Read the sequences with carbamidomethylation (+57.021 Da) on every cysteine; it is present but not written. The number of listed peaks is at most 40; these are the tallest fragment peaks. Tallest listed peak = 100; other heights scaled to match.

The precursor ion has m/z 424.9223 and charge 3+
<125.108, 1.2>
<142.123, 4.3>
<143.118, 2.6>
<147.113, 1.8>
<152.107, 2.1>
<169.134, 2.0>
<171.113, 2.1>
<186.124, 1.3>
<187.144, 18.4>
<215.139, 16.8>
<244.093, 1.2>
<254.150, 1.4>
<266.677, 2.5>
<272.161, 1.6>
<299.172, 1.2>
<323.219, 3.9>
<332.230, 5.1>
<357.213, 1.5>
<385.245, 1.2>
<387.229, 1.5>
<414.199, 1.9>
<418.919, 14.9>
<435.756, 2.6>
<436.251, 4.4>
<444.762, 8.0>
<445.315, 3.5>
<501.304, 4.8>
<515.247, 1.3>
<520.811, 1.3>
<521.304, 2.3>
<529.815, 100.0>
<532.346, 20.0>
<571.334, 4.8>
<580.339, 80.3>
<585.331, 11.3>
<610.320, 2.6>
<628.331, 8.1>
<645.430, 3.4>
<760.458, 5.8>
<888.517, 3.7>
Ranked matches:
- LTGLQDISIGKK - high, 99%
Elemental formula: C56H101N15O18
Mass error: +0.1 ppm
Bond coverage: 10 of 11
Precursor neutral mass: 1271.745 Da
Residues whose order the peaks leave open: G10-K11
Fragment annotation: y1 147.113, y3 332.230, y4 445.315, y5 532.346, y5++ 266.677, y6 645.430, y6++ 323.219, y7 760.458, y8 888.517, y8++ 444.762, y9++ 501.304, y10++ 529.815, y11++ 580.339, y11+++ 387.229, b2 215.139, b3 272.161, b4 385.245, b6 628.331, y8-H2O++ 435.756, y8-NH3++ 436.251, y10-H2O++ 520.811, y10-NH3++ 521.304, y11-H2O++ 571.334, b3-H2O 254.150, b6-H2O 610.320, a2 187.144, parent-H2O+++ 418.919, internal GL-CO 143.118, internal GL 171.113, internal GK 186.124, internal QD 244.093, internal GLQ 299.172, internal GLQD 414.199

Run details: Conditions of this sample: run type: standard. Fragmentation used: HCD. Source: synthetic peptides.